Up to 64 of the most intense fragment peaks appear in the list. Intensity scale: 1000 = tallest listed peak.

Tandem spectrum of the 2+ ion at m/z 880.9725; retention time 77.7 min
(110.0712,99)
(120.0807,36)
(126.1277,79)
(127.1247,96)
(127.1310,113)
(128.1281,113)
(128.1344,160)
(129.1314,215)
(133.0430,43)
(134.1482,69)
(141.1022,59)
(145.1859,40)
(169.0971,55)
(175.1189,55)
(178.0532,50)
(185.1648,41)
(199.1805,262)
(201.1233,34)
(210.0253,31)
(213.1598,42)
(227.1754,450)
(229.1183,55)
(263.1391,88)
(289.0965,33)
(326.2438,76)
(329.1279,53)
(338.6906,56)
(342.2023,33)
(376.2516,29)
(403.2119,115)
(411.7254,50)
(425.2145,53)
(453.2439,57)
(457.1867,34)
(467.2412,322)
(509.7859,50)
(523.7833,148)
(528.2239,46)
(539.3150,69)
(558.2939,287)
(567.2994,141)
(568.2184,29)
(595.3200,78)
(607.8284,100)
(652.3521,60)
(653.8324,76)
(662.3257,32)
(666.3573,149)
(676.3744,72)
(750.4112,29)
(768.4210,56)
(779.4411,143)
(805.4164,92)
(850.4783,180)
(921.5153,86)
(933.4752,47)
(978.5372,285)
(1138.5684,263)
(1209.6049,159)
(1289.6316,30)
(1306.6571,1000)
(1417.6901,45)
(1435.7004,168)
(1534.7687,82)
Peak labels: y1 +R (175.12); y3 +YS (425.21); y5 +AV (595.32); y6 +A (666.36); y7 +L (779.44); y8 +A (850.48); y9 +A (921.52); y10 +G (978.54); y11 +C(cam) (1138.57); y12 +A (1209.60); y13 +P (1306.66); y13 2+ (653.83); y14 +E (1435.70); y15 +V (1534.77); b2 +IL (227.18); b3 +V (326.24); y13-NH3 (1289.63); y14-H2O (1417.69); a2 (199.18); internal PA-CO (141.10); internal PA (169.10); internal LV-CO (185.16); internal VE-CO (201.12); internal LV (213.16); internal VE (229.12); internal VY (263.14); internal AC(cam)G (289.10); internal PAC(cam) (329.13); internal LVE (342.20); internal PAC(cam)GA (457.19); internal PAC(cam)GAA (528.22); C(cam) immonium (133.04)
Assignment: ILVEPAC(cam)GAALAAVYSR
Confidence: 99%
Modifications: carbamidomethylation on C7 | Elemental formula: C78H129N21O23S | Error: +0.8 ppm | Backbone bonds with an ion: 13 of 16 | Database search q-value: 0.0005 | Protein match: L-serine dehydratase/L-threonine deaminase (Sds, Q8VBT2) | Observed mass: 1759.930 Da | Order not shown by the fragments: A13-V14, Y15-S16

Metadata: The study's record names Acyrthosiphon pisum and Mus musculus. Sample details: material: tissue membrane protein fraction (pooled TMT mix of six tissues); tmt channels: kidney, heart, brain, liver, brown adipose tissue, white adipose tissue (2 replicates each), tissue mixture; extract: SDC-ACE enriched de-palmitoylated peptides; method: TMTpro labelling, high pH RP fractionation, Orbitrap Exploris 480, HCD; fraction: high pH fraction 03. The proteins were cleaved with trypsin. Tandem mass spectra were obtained by HCD.